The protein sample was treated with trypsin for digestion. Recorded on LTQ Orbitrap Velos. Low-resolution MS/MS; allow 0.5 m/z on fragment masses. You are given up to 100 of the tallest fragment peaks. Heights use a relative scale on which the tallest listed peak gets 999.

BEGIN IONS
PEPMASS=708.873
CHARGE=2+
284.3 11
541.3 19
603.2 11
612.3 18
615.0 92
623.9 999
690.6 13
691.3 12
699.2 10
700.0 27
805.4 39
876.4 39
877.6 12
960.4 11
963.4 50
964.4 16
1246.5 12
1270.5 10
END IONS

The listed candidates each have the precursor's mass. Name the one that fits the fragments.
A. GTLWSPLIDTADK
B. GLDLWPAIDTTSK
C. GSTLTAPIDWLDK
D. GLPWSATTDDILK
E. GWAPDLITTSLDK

Answer: D
b and y ions that find a matching peak: 1 for A, 3 for B, 1 for C, 9 for D and 1 for E.

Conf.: confident
Identified fragments: 603.2 y(5) | 805.4 y(7) | 876.4 y(8) | 963.4 y(9) | 623.9 y(11) 2+ | 612.3 b(6) | 1270.5 b(12) | 615.0 y(11)-H2O 2+ | 700.0 precursor-H2O 2+ | 877.6 y(8) isotope | 964.4 y(9) isotope